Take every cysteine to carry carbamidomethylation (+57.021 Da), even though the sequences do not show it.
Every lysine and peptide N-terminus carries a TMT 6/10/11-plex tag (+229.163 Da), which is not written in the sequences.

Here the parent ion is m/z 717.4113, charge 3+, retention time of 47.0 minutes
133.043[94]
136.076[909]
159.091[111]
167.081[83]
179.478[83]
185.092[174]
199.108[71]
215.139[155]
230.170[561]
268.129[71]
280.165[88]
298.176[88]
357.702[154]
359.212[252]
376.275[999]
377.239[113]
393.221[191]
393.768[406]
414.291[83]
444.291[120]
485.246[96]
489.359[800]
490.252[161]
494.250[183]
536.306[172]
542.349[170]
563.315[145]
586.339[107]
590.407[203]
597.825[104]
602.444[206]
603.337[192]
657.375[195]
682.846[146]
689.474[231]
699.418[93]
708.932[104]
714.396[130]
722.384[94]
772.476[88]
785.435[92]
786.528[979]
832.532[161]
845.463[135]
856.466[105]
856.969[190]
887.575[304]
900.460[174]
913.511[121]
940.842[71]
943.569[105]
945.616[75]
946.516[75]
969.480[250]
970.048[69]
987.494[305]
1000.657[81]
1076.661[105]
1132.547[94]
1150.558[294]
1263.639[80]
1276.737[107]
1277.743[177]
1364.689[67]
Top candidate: ALQDGADSYITPSILK
Probability: 99%
Modifications: only the fixed ones | Calculated monoisotopic mass: 2149.2036 Da | Error: +3.9 ppm | Backbone bonds with an ion: 14 of 15 | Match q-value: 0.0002
Peaks accounted for: 376.28 [y1+], 786.53 [y5+], 136.08 [imm. Y], 489.36 [y2+], 230.17 [tag ion], 393.77 [y5++], 987.49 [b8+], 887.58 [y6+], 1150.56 [b9+], 969.48 [b8-H2O+], 689.47 [y4+], 602.44 [y3+], 657.38 [b4+], 900.46 [b7+], 185.09 [int. PS], 542.35 [b3+], 215.14 [int. IT], 714.40 [b5+], 444.29 [y6++], 1132.55 [b9-H2O+], 785.44 [b6+], 298.18 [int. PSI], 280.17 [int. PSI-H2O], 167.08 [int. PS-H2O], 414.29 [b2+], 1000.66 [y7+], 1263.64 [b10+], 199.11 [int. TP], 1364.69 [b11+]
Another precursor seems to contribute: EMLLETLK (2+, m/z 717.94): 490.25 [b2+], 590.41 [y3+], 603.34 [b3+], 832.53 [y5+], 845.46 [b5+], 945.62 [y6+], 946.52 [b6+], 1076.66 [y7+]

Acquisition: Biological source: Oceanidesulfovibrio marinus. Sample conditions: run type: fraction series; strain: CS1; material: cells. The peptides come from proteins digested with trypsin. Acquisition: HCD on Q Exactive Plus.